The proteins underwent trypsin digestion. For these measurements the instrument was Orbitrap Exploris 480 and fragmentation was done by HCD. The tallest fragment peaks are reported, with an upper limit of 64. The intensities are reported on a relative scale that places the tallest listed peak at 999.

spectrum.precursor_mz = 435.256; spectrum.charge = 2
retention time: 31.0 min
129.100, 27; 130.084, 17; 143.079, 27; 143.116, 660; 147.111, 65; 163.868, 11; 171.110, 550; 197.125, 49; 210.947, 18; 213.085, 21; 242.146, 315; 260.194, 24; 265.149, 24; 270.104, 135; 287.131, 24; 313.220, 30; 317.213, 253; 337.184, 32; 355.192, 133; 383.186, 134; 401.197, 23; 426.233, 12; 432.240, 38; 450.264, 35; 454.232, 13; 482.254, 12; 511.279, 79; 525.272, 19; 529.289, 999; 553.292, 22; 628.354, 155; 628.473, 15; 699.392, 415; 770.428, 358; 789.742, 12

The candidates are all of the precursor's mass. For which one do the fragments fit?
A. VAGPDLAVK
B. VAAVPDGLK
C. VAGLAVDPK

B, i.e. VAAVPDGLK. b and y ions matched to peaks: 6 for A, 12 for B and 6 for C.

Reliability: 99%
Fragment annotation: 147.111 y(1) +K, 260.194 y(2) +L, 317.213 y(3) +G, 432.240 y(4) +D, 529.289 y(5) +P, 265.149 y(5)^2, 628.354 y(6) +V, 699.392 y(7) +A, 770.428 y(8) +A, 171.110 b(2) +VA, 242.146 b(3) +A, 553.292 b(6) +VPD, 129.100 y(1)-H2O, 130.084 y(1)-NH3, 511.279 y(5)-H2O, 143.116 a(2), 143.079 internal AA, 197.125 internal VP, 213.085 internal PD, 270.104 internal PDG, 383.186 internal AVPD